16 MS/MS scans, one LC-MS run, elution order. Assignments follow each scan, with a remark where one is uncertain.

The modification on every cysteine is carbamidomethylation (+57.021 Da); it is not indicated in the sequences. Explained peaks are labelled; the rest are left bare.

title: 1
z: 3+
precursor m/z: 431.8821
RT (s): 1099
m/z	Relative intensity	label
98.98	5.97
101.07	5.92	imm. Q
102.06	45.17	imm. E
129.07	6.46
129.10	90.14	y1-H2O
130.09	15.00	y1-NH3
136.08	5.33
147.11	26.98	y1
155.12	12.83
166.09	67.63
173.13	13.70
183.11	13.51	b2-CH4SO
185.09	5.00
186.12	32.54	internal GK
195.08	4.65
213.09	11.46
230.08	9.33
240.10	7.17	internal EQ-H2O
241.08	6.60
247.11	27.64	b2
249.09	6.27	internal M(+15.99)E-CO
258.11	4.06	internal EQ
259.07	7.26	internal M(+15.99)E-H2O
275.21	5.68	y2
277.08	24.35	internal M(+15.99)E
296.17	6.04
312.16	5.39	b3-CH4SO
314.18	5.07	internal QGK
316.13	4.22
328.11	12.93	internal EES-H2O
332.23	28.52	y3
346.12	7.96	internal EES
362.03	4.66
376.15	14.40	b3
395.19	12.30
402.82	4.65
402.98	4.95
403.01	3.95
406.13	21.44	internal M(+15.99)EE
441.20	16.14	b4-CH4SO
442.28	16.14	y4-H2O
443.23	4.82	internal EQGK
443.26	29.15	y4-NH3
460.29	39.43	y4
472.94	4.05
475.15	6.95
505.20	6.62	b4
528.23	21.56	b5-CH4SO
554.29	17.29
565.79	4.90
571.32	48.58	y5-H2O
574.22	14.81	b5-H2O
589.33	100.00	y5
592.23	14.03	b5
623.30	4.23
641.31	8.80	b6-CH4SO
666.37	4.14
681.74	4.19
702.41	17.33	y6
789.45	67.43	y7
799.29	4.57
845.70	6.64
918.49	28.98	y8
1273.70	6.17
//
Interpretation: VM(+15.99)EESIEQGKK
Estimated probability: 0.99
Lower-ranked matches: nothing close
Modified residues: oxidation on M2; Matched intensity: 77%; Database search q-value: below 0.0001; Organism: Schistosoma mansoni

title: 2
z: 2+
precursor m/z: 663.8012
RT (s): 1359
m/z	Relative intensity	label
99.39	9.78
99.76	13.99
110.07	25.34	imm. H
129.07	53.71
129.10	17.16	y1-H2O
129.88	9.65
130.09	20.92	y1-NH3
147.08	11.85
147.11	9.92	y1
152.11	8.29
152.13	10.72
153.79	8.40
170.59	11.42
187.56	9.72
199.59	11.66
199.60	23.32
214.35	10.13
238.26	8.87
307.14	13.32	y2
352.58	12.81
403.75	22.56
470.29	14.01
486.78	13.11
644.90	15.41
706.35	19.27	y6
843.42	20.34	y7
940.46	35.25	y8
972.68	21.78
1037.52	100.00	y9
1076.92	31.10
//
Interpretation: ECPPHLQASCK
Estimated probability: 0.99
Lower-ranked matches: nothing close
Modified residues: only the fixed ones; Matched intensity: 44%; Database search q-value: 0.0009; Organism: Schistosoma mansoni

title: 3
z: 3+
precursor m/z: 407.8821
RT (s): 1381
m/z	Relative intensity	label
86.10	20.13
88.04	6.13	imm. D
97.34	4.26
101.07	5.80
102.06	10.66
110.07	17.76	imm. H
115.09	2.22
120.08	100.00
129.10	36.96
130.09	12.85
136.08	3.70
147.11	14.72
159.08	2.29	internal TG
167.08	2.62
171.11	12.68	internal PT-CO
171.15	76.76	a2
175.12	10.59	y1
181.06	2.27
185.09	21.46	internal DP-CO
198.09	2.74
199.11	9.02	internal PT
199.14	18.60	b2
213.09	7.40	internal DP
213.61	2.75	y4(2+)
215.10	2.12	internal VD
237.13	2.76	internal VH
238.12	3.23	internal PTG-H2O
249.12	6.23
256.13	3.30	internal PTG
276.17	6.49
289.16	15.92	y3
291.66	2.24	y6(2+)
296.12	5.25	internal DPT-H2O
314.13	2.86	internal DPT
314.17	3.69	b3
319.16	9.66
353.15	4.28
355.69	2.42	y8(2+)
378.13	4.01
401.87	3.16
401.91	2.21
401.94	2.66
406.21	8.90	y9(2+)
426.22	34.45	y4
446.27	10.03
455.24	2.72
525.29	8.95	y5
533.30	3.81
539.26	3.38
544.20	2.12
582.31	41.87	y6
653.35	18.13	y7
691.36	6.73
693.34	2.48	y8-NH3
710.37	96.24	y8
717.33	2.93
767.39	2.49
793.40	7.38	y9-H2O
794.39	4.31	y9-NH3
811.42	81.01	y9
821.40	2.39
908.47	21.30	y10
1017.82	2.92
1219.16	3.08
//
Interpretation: VVDPTGAGVHGGR
Estimated probability: 0.99
Lower-ranked matches: nothing close
Modified residues: none; Matched intensity: 65%; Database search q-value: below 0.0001; Organism: Schistosoma mansoni

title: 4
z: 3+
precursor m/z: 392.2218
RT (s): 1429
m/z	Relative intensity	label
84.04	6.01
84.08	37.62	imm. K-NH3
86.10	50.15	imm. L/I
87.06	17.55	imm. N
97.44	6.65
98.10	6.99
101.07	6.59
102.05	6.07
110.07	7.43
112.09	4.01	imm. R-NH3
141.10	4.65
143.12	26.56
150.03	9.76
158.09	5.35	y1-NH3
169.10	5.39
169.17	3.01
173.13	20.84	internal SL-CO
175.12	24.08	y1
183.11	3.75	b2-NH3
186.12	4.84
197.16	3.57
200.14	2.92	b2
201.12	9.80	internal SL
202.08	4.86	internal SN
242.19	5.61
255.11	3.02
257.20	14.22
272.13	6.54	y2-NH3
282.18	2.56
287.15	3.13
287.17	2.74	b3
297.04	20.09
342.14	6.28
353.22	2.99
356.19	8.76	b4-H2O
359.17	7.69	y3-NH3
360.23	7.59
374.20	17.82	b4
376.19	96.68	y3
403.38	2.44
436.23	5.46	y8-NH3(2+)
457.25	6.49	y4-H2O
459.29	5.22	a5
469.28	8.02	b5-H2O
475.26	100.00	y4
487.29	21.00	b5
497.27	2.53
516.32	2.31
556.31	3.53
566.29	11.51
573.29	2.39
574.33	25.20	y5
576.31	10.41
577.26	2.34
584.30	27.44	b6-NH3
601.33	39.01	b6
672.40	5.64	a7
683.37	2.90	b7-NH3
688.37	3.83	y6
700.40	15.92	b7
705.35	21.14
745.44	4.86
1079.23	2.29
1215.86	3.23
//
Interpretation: KASSLNVVSNR
Estimated probability: 0.99
Lower-ranked matches: nothing close
Modified residues: none; Matched intensity: 72%; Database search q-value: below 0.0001; Organism: Schistosoma mansoni

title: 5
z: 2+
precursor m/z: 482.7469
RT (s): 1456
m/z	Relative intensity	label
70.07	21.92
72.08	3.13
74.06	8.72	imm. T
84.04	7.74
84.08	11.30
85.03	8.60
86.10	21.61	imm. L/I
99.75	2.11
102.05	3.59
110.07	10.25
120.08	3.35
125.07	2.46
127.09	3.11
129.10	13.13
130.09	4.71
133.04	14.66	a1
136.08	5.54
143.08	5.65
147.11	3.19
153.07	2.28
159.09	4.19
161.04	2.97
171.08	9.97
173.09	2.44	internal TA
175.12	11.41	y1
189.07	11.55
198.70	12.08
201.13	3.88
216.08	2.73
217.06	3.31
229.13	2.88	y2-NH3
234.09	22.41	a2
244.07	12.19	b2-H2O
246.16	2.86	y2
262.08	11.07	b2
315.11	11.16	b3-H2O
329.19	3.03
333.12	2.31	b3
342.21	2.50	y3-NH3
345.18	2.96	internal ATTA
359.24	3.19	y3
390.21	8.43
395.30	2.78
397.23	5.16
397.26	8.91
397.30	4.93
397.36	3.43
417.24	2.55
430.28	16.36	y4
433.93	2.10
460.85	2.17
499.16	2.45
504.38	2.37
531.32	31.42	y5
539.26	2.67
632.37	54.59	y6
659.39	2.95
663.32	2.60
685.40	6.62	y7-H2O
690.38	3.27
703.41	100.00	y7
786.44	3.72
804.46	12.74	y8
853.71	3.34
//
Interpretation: CTATTALAR
Estimated probability: 0.99
Lower-ranked matches: nothing close
Modified residues: only the fixed ones; Matched intensity: 61%; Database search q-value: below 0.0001; Organism: Schistosoma mansoni

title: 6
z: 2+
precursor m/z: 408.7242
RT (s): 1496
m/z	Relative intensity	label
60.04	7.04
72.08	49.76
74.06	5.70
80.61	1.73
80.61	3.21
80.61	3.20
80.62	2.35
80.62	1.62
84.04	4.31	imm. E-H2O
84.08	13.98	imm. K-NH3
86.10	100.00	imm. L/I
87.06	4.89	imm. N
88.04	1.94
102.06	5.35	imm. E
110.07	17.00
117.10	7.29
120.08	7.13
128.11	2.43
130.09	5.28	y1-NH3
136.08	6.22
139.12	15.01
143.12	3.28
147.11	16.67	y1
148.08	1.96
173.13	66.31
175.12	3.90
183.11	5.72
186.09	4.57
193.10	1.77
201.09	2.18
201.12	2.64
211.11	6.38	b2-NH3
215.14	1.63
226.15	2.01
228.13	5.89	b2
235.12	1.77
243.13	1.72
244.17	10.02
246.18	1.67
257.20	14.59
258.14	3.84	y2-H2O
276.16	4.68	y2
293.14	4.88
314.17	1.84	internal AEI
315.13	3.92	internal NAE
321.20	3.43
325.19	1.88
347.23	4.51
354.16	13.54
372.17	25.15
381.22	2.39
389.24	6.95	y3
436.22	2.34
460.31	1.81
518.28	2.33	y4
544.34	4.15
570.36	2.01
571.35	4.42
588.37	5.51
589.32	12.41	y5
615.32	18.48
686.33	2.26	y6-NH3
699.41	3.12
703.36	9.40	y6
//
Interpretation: LNAEIEK
Estimated probability: 0.95
Lower-ranked matches: nothing close
Modified residues: none; Matched intensity: 37%; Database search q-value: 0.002

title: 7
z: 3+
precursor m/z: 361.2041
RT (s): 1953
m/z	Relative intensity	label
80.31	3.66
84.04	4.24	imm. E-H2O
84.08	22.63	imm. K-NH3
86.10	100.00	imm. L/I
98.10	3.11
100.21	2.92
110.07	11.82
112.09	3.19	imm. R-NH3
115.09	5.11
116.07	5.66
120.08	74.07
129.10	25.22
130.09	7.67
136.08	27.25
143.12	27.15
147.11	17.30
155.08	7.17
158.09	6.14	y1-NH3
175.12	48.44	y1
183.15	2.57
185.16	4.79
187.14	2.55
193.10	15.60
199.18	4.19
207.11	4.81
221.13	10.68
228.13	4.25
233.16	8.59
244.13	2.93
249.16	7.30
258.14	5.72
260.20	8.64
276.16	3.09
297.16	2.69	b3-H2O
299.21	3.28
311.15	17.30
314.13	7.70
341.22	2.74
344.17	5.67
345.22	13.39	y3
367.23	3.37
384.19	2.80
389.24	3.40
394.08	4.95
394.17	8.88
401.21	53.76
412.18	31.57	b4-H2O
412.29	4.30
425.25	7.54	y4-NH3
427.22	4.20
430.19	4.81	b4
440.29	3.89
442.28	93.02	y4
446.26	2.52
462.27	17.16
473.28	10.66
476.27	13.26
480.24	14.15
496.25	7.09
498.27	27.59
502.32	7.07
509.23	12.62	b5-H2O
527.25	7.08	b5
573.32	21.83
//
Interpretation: EGKDPLPGIR
Estimated probability: 0.99
Lower-ranked matches: nothing close
Modified residues: none; Matched intensity: 39%; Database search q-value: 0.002; Organism: Schistosoma mansoni

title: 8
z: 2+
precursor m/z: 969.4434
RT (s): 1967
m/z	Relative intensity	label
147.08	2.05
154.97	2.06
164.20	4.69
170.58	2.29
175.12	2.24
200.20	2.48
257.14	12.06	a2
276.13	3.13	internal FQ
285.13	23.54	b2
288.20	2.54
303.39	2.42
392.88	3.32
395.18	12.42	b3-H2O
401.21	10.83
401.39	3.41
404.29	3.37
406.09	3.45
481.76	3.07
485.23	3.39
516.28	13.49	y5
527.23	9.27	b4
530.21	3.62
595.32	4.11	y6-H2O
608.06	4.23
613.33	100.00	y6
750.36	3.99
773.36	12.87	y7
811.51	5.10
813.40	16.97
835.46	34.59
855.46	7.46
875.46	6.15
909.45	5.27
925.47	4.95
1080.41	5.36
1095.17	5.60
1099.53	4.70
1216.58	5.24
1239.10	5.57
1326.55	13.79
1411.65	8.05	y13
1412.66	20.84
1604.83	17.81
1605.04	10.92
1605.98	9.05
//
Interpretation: HFQNPDTEPVCPPGSQK
Estimated probability: 0.90
Lower-ranked matches: nothing close
Modified residues: only the fixed ones; Matched intensity: 45%; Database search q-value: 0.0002; Organism: Schistosoma mansoni

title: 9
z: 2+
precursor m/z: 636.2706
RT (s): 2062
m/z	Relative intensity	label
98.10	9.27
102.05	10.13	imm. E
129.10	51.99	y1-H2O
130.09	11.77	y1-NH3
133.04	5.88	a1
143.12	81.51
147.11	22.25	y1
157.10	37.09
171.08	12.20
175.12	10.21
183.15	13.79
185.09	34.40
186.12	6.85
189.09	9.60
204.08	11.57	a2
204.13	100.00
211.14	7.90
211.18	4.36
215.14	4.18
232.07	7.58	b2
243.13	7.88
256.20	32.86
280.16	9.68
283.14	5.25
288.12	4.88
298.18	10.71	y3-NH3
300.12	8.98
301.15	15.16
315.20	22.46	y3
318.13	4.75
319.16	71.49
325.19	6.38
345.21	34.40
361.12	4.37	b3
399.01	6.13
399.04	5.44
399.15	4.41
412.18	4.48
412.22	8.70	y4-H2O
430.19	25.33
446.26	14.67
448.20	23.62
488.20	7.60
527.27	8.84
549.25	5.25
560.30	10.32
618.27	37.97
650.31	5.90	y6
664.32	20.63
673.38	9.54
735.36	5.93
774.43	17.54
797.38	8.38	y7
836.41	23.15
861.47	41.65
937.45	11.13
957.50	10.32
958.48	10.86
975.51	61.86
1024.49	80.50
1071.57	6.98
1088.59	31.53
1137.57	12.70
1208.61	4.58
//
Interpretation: CAENFYGDPAK
Estimated probability: 0.90
Lower-ranked matches: nothing close
Modified residues: only the fixed ones; Matched intensity: 15%; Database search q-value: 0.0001; Organism: Schistosoma mansoni
Likely co-fragmented peptide: SPLNSTLNTPTK (2+, m/z 636.84): b2 185.09, y3 345.21, y4 446.26, y5 560.30, y6 673.38, y7 774.43, y8 861.47, y9 975.51, y10 1088.59

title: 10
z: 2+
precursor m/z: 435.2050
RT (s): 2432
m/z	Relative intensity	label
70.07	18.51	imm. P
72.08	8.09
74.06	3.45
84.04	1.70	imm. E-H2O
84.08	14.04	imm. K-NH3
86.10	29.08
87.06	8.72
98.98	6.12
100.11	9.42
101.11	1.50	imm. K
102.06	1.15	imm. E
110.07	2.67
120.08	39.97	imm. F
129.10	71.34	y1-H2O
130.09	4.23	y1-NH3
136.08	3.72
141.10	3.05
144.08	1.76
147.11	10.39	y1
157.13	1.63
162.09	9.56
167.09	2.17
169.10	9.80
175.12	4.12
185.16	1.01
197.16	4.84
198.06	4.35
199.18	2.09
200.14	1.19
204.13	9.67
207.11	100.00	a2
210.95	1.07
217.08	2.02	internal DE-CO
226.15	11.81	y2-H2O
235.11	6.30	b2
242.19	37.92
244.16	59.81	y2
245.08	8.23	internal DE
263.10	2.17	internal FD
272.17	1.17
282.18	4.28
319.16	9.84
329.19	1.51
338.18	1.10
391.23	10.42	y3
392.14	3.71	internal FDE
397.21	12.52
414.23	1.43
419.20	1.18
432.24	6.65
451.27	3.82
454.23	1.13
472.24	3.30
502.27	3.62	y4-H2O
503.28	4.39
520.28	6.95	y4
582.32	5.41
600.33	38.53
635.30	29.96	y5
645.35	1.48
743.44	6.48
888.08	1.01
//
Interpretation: SFDEFPK
Estimated probability: 0.99
Lower-ranked matches: nothing close
Modified residues: none; Matched intensity: 60%; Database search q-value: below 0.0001; Organism: Schistosoma mansoni

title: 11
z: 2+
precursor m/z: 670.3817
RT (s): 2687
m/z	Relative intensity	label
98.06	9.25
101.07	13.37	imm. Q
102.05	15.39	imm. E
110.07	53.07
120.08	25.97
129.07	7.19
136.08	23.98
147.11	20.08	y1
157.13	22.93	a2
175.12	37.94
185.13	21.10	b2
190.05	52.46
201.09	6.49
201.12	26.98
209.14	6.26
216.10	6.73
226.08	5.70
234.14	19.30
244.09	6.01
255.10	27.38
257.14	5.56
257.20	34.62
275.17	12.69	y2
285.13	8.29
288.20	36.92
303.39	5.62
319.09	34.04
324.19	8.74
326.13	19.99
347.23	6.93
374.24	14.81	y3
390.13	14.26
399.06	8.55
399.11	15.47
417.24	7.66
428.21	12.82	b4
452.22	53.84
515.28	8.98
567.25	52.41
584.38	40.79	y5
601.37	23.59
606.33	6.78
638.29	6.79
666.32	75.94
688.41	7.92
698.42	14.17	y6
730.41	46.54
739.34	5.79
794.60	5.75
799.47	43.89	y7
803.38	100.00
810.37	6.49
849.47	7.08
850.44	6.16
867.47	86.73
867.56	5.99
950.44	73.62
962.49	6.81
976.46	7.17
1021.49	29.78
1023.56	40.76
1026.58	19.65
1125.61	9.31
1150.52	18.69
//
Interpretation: LAENLTNPIVQK
Estimated probability: 0.99
Lower-ranked matches: nothing close
Modified residues: none; Matched intensity: 16%; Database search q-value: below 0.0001

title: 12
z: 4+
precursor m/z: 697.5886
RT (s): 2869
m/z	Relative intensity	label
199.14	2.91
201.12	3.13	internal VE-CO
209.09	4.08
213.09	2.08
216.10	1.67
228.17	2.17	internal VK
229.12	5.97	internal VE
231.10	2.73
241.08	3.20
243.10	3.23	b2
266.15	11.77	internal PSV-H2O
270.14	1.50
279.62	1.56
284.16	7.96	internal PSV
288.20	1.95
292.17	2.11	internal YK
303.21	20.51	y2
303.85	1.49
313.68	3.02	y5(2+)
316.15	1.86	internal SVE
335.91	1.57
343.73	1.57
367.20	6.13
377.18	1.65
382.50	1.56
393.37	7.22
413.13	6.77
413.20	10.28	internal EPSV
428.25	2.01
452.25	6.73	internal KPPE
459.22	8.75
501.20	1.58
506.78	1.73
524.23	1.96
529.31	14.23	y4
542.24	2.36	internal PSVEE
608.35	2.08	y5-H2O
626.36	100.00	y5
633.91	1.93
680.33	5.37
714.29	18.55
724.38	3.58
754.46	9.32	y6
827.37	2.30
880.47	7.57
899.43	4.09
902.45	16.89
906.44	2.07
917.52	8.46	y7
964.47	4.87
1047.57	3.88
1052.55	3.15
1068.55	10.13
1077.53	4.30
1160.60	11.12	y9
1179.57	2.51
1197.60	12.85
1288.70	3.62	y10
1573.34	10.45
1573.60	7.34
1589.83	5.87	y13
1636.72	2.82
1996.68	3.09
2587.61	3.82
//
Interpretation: (+42.01)-AEPSVEEGDLESDVKNEYKPPEKR
Estimated probability: 0.90
Lower-ranked matches: nothing close
Modified residues: acetylation on the N-terminus; Matched intensity: 54%; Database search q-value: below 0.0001; Organism: Schistosoma mansoni

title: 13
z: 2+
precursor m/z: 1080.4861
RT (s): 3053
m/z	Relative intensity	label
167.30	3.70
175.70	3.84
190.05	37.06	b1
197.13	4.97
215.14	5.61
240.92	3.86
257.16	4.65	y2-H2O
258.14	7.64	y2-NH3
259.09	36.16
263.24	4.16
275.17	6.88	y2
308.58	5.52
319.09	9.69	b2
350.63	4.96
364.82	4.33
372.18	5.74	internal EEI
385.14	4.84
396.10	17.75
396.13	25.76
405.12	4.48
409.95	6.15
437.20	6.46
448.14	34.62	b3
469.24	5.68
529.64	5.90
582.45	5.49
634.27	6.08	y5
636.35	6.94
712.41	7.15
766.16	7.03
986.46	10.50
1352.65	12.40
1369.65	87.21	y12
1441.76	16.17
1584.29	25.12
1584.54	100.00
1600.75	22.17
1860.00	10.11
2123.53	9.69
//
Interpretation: (+42.01)-M(+15.99)EEITEPSSIHITDEDQK
Estimated probability: 0.90
Lower-ranked matches: nothing close
Modified residues: acetylation on the N-terminus and oxidation on M1; Matched intensity: 34%; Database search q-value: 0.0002

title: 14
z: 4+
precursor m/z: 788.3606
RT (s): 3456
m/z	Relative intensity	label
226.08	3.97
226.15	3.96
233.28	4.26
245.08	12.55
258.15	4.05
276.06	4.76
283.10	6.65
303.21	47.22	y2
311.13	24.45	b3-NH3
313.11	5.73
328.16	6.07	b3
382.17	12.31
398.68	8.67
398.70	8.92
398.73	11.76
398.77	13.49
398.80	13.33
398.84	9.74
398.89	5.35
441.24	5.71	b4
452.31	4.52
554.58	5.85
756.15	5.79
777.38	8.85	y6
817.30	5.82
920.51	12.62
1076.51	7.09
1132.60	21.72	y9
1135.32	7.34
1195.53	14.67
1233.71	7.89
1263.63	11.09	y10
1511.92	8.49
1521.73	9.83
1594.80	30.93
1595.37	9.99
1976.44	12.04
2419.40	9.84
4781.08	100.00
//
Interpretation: QAQIDCDEAQETLQEQMNKLEETDKR
Estimated probability: 0.60
Lower-ranked matches: nothing close

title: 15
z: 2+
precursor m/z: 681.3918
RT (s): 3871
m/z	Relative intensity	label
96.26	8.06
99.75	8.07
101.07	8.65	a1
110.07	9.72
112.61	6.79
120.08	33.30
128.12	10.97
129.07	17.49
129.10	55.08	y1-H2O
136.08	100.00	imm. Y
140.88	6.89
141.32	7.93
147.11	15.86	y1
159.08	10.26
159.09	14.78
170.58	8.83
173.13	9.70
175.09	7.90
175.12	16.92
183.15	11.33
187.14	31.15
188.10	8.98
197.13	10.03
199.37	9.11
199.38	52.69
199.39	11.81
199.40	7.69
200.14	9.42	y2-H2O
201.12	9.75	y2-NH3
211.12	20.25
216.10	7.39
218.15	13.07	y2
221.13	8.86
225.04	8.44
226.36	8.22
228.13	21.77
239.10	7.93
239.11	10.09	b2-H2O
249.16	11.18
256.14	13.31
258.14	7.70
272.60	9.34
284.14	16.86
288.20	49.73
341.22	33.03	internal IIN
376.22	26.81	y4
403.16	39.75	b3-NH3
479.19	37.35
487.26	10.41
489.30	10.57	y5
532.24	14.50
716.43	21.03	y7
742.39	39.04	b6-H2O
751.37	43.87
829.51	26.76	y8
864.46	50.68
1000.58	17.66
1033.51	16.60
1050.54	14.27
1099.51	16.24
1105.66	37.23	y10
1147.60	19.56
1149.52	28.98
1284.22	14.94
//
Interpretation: QQYIINILSAAK
Estimated probability: 0.99
Lower-ranked matches: nothing close
Modified residues: none; Matched intensity: 36%; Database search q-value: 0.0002; Organism: Schistosoma mansoni

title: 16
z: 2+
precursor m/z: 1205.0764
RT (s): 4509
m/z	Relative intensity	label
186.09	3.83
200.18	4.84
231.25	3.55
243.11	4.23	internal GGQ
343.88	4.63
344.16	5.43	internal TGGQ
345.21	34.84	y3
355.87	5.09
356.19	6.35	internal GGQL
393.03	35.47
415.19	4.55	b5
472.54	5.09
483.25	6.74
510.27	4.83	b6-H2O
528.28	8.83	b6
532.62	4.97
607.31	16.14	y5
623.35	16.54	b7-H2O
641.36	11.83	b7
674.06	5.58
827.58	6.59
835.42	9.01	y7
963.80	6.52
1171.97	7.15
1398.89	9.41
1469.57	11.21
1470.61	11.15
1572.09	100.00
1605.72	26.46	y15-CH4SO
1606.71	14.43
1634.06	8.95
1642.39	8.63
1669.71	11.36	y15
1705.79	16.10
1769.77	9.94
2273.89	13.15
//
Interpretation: ATGGQLIVSLADM(+15.99)EGDEVFDPTK
Estimated probability: 0.90
Lower-ranked matches: nothing close
Modified residues: oxidation on M13; Matched intensity: 35%; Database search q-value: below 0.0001

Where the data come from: Origin (species): Schistosoma mansoni. Recorded for this sample: material: esophageal fragment of adult worm; time: adult, 45 days after mouse infection. Proteins were digested with trypsin. Mass spectrometer used: Q Exactive HF.